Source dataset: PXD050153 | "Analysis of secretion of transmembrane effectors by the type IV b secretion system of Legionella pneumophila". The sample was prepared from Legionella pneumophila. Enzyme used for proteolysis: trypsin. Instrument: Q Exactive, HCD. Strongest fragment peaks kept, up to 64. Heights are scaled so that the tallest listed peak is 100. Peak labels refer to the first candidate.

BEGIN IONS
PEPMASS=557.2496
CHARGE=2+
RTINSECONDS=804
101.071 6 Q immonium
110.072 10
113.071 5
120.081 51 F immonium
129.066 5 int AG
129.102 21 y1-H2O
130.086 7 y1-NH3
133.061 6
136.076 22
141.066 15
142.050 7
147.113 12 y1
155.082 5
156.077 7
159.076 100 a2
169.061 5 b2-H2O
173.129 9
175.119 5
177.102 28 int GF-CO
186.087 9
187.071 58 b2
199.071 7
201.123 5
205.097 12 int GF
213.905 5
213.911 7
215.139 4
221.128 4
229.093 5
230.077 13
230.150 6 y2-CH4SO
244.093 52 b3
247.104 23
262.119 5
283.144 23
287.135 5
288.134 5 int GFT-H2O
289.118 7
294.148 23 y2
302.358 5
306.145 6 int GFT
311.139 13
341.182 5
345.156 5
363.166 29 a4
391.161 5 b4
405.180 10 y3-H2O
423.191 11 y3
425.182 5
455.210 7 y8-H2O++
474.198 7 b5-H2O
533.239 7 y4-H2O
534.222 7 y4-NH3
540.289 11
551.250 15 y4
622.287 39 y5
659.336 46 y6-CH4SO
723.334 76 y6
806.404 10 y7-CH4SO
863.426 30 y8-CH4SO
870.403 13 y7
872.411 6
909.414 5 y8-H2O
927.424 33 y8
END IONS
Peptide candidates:
1) N[Deamidated]AGFTAQEM[Oxidation]K (firm, 98%)
PTMs: deamidation on N1 and oxidation on M9
Elemental formula: C46H72N12O18S
Calculated mass: 1112.4808 Da
Precursor mass error: +3.4 ppm
Backbone bonds with an ion: 8 of 9
Precursor neutral mass: 1112.485 Da